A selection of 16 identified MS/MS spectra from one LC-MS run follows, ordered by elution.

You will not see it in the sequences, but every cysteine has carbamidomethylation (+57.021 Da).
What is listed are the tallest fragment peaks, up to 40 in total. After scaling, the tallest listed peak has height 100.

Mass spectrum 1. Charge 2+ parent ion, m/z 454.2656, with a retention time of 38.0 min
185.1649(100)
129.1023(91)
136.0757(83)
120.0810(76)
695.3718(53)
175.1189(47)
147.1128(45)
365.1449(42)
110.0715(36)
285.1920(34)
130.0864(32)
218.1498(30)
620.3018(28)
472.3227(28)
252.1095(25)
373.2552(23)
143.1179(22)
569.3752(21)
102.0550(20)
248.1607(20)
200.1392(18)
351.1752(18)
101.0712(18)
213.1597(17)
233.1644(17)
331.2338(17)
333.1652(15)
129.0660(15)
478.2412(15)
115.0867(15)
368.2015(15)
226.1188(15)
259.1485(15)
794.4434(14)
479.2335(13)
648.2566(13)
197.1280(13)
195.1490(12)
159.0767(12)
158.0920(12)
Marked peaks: {"147.11": "y1", "218.15": "y2", "331.23": "y3", "695.37": "y6", "794.44": "y7", "213.16": "b2", "129.10": "y1-H2O", "130.09": "y1-NH3", "200.14": "y2-H2O", "195.15": "b2-H2O", "185.16": "a2", "365.14": "int NSY", "136.08": "Y immonium"}
Suggested sequence: LVNSYIAK - 99%
Protein match: Uncharacterized protein (D9Q98_000482, A0A9D4Z1L5)

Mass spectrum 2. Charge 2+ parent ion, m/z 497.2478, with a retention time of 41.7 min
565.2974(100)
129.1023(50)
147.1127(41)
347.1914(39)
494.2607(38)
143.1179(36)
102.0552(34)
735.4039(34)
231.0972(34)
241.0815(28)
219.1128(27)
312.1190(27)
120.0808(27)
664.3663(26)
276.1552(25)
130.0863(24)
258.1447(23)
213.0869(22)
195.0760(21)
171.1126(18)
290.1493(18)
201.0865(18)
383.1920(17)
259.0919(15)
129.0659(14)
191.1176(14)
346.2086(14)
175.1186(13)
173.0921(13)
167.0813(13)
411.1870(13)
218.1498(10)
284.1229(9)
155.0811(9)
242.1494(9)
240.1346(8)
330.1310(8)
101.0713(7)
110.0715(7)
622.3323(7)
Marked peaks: {"147.11": "y1", "276.16": "y2", "347.19": "y3", "494.26": "y4", "565.30": "y5", "664.37": "y6", "735.40": "y7", "259.09": "b2", "330.13": "b3", "129.10": "y1-H2O", "130.09": "y1-NH3", "258.14": "y2-H2O", "241.08": "b2-H2O", "312.12": "b3-H2O", "411.19": "b4-H2O", "102.06": "a1", "231.10": "a2", "143.12": "int AV-CO", "171.11": "int AV", "173.09": "int EA-CO", "191.12": "int AF-CO", "201.09": "int EA", "219.11": "int AF", "242.15": "int AVA", "290.15": "int AFA", "120.08": "F immonium"}
Suggested sequence: EEAVAFAEK - 99%
Protein match: NADH dehydrogenase [ubiquinone] iron-sulfur protein 4, mitochondrial (D9Q98_002728, A0A9D4YZK4)

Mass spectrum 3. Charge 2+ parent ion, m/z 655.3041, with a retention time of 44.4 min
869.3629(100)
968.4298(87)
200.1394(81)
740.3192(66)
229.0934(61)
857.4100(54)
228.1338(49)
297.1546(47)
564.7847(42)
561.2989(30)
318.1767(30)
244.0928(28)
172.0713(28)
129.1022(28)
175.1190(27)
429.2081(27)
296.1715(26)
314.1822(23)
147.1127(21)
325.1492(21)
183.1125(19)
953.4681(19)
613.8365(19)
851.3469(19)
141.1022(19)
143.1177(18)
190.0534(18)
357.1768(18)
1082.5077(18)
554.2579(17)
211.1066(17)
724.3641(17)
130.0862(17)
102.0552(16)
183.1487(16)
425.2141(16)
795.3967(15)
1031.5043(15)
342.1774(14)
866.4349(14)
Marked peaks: {"175.12": "y1", "425.21": "y3", "554.26": "y4", "740.32": "y6", "869.36": "y7", "968.43": "y8", "172.07": "b2", "229.09": "b3", "342.18": "b4", "851.35": "y7-H2O", "325.15": "b4-NH3", "314.18": "a4", "102.06": "E immonium"}
Suggested sequence: GNGLVEGEESYR - 99%
Protein match: Uncharacterized protein (D9Q98_001606, A0A9D4YZY4)

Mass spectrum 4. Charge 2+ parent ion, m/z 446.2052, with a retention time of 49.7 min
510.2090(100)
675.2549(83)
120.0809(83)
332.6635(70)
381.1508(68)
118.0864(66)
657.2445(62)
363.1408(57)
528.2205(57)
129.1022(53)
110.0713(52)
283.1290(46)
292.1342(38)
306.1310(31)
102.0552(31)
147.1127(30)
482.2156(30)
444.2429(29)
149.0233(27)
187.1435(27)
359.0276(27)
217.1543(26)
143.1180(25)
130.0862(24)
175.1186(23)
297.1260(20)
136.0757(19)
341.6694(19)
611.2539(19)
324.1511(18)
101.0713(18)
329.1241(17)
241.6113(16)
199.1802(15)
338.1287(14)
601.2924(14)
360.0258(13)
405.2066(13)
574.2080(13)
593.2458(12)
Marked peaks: {"118.09": "y1", "217.15": "y2", "381.15": "b3", "528.22": "b4", "675.25": "b5", "338.13": "b5²⁺", "363.14": "b3-H2O", "510.21": "b4-H2O", "611.25": "b5-CH4SO", "657.24": "b5-H2O", "329.12": "b5-H2O²⁺", "102.06": "a1", "110.07": "H immonium", "120.08": "F immonium"}
Suggested sequence: ENHFM[Oxidation]VV - 98%
Protein match: ATP synthase subunit d, mitochondrial (D9Q98_000865, A0A9D4TZU9)

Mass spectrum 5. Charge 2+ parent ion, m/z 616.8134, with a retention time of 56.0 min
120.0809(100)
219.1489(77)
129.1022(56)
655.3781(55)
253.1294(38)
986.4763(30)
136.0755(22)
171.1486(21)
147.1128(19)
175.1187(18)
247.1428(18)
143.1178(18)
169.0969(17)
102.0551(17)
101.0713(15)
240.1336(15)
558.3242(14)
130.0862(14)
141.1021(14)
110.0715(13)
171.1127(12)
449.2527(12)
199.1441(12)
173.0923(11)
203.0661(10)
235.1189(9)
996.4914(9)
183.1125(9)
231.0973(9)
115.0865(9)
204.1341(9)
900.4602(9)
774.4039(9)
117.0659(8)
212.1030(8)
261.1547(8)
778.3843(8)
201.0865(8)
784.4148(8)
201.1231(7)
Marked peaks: {"147.11": "y1", "204.13": "y2", "261.15": "y3", "558.32": "y6", "655.38": "y7", "784.41": "y8", "986.48": "y10", "247.14": "b2", "129.10": "y1-H2O", "130.09": "y1-NH3", "219.15": "a2", "143.12": "int LG-CO", "171.11": "int LG", "183.11": "int SL-H2O", "201.12": "int SL", "203.07": "int SD", "102.06": "E immonium", "120.08": "F immonium"}
Suggested sequence: FVSDEPPSLGGK - 99%
Protein match: OsmC-like protein (D9Q98_003110, A0A9D4YYP7)

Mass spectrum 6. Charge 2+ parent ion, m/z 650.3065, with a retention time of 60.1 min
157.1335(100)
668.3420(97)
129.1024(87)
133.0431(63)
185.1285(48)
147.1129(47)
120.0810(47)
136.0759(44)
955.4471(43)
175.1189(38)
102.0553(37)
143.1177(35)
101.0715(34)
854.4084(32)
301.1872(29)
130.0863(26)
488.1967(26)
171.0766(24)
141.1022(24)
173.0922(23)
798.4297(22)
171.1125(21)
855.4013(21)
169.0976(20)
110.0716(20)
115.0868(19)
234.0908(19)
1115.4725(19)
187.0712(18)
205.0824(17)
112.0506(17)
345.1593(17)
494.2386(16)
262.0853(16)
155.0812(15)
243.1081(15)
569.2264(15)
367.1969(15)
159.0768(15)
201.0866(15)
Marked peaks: {"147.11": "y1", "367.20": "y3", "668.34": "y6", "854.41": "y8", "955.45": "y9", "1115.47": "y10", "185.13": "b2", "345.16": "b3", "129.10": "y1-H2O", "130.09": "y1-NH3", "157.13": "a2", "155.08": "int PG", "159.08": "int TG", "187.07": "int GE", "234.09": "int CT-CO", "262.09": "int CT", "102.06": "E immonium", "120.08": "F immonium", "133.04": "C(cam) immonium", "136.08": "Y immonium"}
Suggested sequence: ALCTGEPGFGYK - 99%
Protein match: Peptidyl-prolyl cis-trans isomerase (D9Q98_001152, A0A9D4TZN4)

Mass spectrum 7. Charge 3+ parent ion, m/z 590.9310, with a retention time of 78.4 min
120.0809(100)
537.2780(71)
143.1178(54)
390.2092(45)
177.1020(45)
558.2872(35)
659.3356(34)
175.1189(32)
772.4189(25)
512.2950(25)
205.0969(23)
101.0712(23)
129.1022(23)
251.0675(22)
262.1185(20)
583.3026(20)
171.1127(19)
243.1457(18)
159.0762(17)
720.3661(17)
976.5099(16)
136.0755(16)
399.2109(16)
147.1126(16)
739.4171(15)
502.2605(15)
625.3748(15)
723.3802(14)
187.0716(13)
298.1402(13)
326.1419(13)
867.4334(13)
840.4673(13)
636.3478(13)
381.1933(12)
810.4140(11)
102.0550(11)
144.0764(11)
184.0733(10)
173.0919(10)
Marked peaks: {"175.12": "y1", "390.21": "y4", "537.28": "y5", "636.35": "y6", "723.38": "y7", "810.41": "y8", "171.11": "b2", "143.12": "a2", "102.06": "E immonium", "120.08": "F immonium"}
Suggested sequence: GIDSAAEDDSSSVFGSAR - 90%
Protein match: Uncharacterized protein (D9Q98_003175, A0A9D4TS88)

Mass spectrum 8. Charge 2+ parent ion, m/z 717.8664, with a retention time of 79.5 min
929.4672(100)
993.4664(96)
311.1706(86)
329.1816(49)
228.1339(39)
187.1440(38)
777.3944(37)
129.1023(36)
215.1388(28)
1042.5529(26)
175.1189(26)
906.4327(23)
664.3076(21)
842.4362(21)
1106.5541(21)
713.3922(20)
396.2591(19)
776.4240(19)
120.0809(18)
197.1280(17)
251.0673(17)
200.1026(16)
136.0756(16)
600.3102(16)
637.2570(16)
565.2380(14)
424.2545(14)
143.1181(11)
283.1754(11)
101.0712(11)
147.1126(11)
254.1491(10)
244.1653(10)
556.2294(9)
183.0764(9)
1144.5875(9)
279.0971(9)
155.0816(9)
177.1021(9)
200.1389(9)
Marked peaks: {"175.12": "y1", "664.31": "y5", "777.39": "y6", "906.43": "y7", "993.47": "y8", "1106.55": "y9", "228.13": "b3", "329.18": "b4", "600.31": "y5-CH4SO", "713.39": "y6-CH4SO", "842.44": "y7-CH4SO", "929.47": "y8-CH4SO", "1042.55": "y9-CH4SO", "311.17": "b4-H2O", "424.25": "b5-H2O", "200.14": "a3", "187.14": "int LT-CO", "197.13": "int LT-H2O", "215.14": "int LT"}
Suggested sequence: GGLTISELNEM[Oxidation]VR - 99%
Protein match: EF-hand domain-containing protein (D9Q98_008245, A0A9D4TGC4)

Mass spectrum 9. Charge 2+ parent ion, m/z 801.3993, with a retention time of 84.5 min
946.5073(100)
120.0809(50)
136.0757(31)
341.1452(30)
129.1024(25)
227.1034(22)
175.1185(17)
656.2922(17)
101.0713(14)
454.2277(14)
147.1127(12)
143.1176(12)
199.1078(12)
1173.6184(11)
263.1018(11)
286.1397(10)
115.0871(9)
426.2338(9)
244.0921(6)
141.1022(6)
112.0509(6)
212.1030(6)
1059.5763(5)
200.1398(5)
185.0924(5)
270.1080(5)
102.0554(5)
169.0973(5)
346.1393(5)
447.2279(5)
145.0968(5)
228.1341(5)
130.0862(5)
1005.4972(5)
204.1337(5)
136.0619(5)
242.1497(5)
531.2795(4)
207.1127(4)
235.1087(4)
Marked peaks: {"175.12": "y1", "946.51": "y8", "1059.58": "y9", "1173.62": "y10", "656.29": "b6", "341.15": "int PEN", "454.23": "int PENL", "101.07": "Q immonium", "102.06": "E immonium", "120.08": "F immonium"}
Suggested sequence: SDPENLPGFTIQQR - 90%
Protein match: NodB homology domain-containing protein (D9Q98_004537, A0A9D4TQ89)

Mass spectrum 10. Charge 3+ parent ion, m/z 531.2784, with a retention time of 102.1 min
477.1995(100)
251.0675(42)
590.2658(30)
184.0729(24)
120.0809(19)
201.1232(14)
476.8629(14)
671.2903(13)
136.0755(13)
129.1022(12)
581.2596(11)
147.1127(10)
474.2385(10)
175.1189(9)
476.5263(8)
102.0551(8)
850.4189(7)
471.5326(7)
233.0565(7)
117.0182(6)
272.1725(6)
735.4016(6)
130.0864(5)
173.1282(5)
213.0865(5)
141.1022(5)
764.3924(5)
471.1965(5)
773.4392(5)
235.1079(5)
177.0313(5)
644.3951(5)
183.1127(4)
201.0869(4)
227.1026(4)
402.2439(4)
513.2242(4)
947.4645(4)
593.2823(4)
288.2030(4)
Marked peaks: {"147.11": "y1", "644.40": "y6", "773.44": "y7", "201.12": "b2", "129.10": "y1-H2O", "130.09": "y1-NH3", "183.11": "b2-H2O", "173.13": "a2", "102.06": "E immonium", "136.08": "Y immonium"}
Suggested sequence: VTAYTGPEELAEALK - 90%
Protein match: Malate dehydrogenase (D9Q98_005770, A0A9D4YWQ9)

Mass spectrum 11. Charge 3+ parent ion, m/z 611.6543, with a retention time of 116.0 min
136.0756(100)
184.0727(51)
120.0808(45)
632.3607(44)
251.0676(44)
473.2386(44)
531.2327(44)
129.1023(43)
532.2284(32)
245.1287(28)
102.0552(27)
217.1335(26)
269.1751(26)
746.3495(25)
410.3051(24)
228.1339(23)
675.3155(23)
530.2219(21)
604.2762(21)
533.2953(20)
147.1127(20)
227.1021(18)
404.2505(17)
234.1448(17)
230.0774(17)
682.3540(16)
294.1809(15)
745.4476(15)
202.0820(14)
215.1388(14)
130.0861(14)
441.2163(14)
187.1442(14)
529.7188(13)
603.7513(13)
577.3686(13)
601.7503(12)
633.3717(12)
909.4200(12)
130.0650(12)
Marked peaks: {"147.11": "y1", "234.14": "y2", "404.25": "y4", "533.30": "y5", "632.36": "y6", "745.45": "y7", "228.13": "b3", "129.10": "y1-H2O", "130.09": "y1-NH3", "102.06": "E immonium"}
Suggested sequence: AGVLTEEEASTIVEGLSK - 90%
Protein match: argininosuccinate lyase (D9Q98_010468, A0A9D4TS90)

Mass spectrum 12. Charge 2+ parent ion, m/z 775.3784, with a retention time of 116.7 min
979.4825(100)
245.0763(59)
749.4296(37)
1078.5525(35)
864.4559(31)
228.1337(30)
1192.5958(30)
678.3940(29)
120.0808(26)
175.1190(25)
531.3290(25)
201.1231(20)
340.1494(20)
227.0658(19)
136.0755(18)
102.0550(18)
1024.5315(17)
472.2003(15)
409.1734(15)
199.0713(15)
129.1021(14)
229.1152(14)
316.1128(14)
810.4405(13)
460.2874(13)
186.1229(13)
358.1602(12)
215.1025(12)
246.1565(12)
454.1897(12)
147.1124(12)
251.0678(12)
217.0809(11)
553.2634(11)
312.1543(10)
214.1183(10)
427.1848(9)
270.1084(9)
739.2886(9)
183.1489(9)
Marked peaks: {"175.12": "y1", "246.16": "y2", "460.29": "y4", "531.33": "y5", "678.39": "y6", "749.43": "y7", "864.46": "y8", "979.48": "y9", "1078.55": "y10", "1192.60": "y11", "245.08": "b2", "358.16": "b3", "472.20": "b4", "227.07": "b2-H2O", "340.15": "b3-H2O", "454.19": "b4-H2O", "553.26": "b5-H2O", "102.06": "a1", "217.08": "a2", "186.12": "int NV-CO", "214.12": "int NV", "215.10": "int VD", "228.13": "int LN", "120.08": "F immonium"}
Suggested sequence: EDLNVDDAFATIAR - 99%
Protein match: Uncharacterized protein (D9Q98_007492, A0A9D4YVU3)

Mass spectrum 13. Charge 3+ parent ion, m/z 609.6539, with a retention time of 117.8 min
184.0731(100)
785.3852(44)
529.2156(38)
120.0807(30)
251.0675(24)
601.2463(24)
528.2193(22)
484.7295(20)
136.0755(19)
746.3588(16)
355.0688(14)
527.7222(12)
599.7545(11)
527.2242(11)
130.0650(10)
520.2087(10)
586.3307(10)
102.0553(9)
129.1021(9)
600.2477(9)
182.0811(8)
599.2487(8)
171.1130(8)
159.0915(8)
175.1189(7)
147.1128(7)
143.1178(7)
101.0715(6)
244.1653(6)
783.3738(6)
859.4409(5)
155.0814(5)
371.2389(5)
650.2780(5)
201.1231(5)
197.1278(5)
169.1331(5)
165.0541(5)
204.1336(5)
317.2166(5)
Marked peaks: {"175.12": "y1", "371.24": "y3", "586.33": "y5", "746.36": "y6", "859.44": "y7", "171.11": "b2", "143.12": "a2", "101.07": "Q immonium"}
Suggested sequence: GLAQVVGDDLLCTNPVR - 90%
Protein match: phosphopyruvate hydratase (D9Q98_009541, A0A9D4TFD6)

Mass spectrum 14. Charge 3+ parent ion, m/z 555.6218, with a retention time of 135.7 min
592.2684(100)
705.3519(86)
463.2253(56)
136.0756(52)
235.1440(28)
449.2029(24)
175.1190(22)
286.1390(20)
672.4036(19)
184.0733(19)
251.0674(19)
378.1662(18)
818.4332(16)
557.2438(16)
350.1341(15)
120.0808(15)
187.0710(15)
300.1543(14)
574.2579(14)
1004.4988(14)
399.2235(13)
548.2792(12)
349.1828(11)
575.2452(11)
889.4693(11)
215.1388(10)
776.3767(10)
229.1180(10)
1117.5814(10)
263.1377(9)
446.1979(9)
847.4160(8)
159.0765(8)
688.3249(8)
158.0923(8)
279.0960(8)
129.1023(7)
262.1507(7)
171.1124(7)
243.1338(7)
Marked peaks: {"175.12": "y1", "262.15": "y2", "349.18": "y3", "463.23": "y4", "592.27": "y5", "705.35": "y6", "818.43": "y7", "889.47": "y8", "1004.50": "y9", "1117.58": "y10", "263.14": "b2", "378.17": "b3", "449.20": "b4", "776.38": "b7", "847.42": "b8", "158.09": "y1-NH3", "446.20": "y4-NH3", "574.26": "y5-H2O", "575.25": "y5-NH3", "688.32": "y6-NH3", "235.14": "a2", "159.08": "int DA-CO", "171.11": "int AV", "187.07": "int DA", "215.14": "int LE-CO", "229.12": "int LD", "243.13": "int LE", "279.10": "int YD", "286.14": "int DAV", "300.15": "int LDA", "350.13": "int YDA", "399.22": "int DAVL", "136.08": "Y immonium"}
Suggested sequence: VYDAVLDALLENSSR - 99%
Protein match: NAD(P)-binding domain-containing protein (D9Q98_000565, A0A9D4TYC5)

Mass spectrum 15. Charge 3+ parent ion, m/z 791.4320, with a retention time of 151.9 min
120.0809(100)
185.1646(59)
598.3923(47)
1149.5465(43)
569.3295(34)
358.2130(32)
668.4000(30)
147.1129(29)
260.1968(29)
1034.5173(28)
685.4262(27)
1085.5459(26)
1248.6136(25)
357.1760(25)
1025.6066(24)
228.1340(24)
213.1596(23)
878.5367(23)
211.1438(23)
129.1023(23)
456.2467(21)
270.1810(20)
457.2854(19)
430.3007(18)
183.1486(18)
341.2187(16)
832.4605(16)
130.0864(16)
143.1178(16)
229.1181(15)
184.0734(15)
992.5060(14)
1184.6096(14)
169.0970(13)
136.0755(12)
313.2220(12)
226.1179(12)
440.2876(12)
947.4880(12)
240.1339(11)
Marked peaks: {"147.11": "y1", "260.20": "y2", "430.30": "y4", "598.39": "y6", "685.43": "y7", "832.46": "y8", "947.49": "y9", "1034.52": "y10", "1149.55": "y11", "1248.61": "y12", "213.16": "b2", "270.18": "b3", "341.22": "b4", "440.29": "b5", "569.33": "b6", "668.40": "b7", "878.54": "b9", "1025.61": "b10", "129.10": "y1-H2O", "130.09": "y1-NH3", "1085.55": "y11-CH4SO", "1184.61": "y12-CH4SO", "185.16": "a2", "313.22": "a4", "169.10": "int PA", "183.15": "int PL-CO", "211.14": "int PL", "226.12": "int PAG", "228.13": "int VGA", "229.12": "int VE", "357.18": "int GAVE", "358.21": "int PLF", "120.08": "F immonium"}
Suggested sequence: LVGAVEVPLFVVDSDM[Oxidation]SPAGLLK - 99%
Protein match: Rhodanese domain-containing protein (D9Q98_002938, A0A9D4TU71)

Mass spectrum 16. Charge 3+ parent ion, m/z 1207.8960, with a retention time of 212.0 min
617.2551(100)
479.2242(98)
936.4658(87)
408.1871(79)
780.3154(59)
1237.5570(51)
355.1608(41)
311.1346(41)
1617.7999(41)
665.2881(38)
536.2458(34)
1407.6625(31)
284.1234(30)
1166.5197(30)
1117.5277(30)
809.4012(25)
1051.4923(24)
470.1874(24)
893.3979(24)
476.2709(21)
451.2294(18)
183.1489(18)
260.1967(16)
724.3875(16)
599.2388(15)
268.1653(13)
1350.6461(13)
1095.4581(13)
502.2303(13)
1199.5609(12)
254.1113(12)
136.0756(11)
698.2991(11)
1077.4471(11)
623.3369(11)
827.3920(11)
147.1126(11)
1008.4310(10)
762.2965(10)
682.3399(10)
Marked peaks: {"147.11": "y1", "260.20": "y2", "476.27": "y4", "623.34": "y5", "724.39": "y6", "936.47": "y8", "1051.49": "y9", "1166.52": "y10", "1237.56": "y11", "1350.65": "y12", "1407.66": "y13", "1617.80": "y15", "809.40": "y15²⁺", "1117.53": "y21²⁺", "254.11": "b3-NH3", "311.13": "b4-NH3", "408.19": "b5-NH3", "479.22": "b6-NH3", "536.25": "b7-NH3", "665.29": "b8-NH3", "780.32": "b9-NH3", "893.40": "b10-NH3", "1008.43": "b11-NH3", "1095.46": "b12-NH3", "268.17": "int PLG", "284.12": "int PGE", "355.16": "int PAGE", "470.19": "int PAGED", "502.23": "int PGEAF", "617.26": "int PGEAFD", "136.08": "Y immonium"}
Suggested sequence: VNGGPAGEDLDSLYPGEAFDPLGLADDPDTFSELK - 90%
Protein match: Chlorophyll a-b binding protein, chloroplastic (D9Q98_001761, A0A9D4Z099)

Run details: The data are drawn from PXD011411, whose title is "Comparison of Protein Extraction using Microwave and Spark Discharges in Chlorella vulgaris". The sample was prepared from Chlorella vulgaris. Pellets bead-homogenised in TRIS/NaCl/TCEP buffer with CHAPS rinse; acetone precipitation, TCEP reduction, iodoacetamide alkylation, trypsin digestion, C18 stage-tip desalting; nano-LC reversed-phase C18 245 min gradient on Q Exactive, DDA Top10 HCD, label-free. Sample details: material: whole cells; treatment: spark discharge; extract: pellet; time: directly processed. Proteolytic enzyme: trypsin. Acquisition details: instrument Q Exactive, fragmentation HCD.